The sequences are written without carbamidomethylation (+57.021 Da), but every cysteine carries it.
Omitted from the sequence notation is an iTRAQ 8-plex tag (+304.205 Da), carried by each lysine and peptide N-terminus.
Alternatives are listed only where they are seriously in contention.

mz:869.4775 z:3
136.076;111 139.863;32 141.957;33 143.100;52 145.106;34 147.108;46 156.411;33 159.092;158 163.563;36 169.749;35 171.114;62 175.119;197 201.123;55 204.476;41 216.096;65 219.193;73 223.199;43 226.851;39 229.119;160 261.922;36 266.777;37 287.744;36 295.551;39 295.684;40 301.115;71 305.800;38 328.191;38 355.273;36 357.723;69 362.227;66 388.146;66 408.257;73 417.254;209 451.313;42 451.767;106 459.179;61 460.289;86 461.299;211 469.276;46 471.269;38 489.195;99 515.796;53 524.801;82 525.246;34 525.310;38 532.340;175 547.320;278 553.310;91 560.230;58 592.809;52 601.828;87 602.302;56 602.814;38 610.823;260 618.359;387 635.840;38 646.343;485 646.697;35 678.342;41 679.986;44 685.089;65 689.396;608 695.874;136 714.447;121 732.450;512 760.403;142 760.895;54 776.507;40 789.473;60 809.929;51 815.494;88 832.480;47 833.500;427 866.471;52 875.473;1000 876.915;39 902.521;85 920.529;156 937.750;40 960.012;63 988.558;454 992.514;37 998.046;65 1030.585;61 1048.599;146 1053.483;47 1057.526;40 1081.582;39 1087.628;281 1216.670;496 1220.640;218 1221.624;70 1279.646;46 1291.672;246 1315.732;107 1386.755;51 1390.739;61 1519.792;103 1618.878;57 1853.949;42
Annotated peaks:
| m/z | ion |
|---|---|
| 175.119 | y1 |
| 460.289 | y4 |
| 547.320 | y5 |
| 618.359 | y6 |
| 689.396 | y7 |
| 875.473 | y8 |
| 988.558 | y9 |
| 1087.628 | y10 |
| 1216.670 | y11 |
| 1315.732 | y12 |
| 1386.755 | y13 |
| 362.227 | b1 |
| 461.299 | b2 |
| 532.340 | b3 |
| 732.450 | b5 |
| 833.500 | b6 |
| 920.529 | b7 |
| 1048.599 | b8 |
| 1220.640 | b10 |
| 1291.672 | b11 |
| 1390.739 | b12 |
| 1519.792 | b13 |
| 1618.878 | b14 |
| 714.447 | b5-H2O |
| 815.494 | b6-H2O |
| 902.521 | b7-H2O |
| 1030.585 | b8-H2O |
| 171.114 | int(VA) |
| 201.123 | int(SI) |
| 216.096 | int(SQ) |
| 229.119 | int(VE) |
| 301.115 | int(QGD) |
| 388.146 | int(SQGD) |
| 159.092 | imm W |
Proposed peptide: GVASITSQGDAVEVLWAASTAIR - 99%
Precursor error: +3.4 ppm
Cleavages seen: 18 of 22
Order not shown by the fragments: S4-I5, G9-D10, T20-I22

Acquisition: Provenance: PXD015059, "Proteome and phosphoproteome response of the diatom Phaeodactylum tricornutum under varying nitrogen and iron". This one is from Phaeodactylum tricornutum. Experimental condition: material: cells. Digestion protease: trypsin. Instrument of acquisition: LTQ Orbitrap Velos.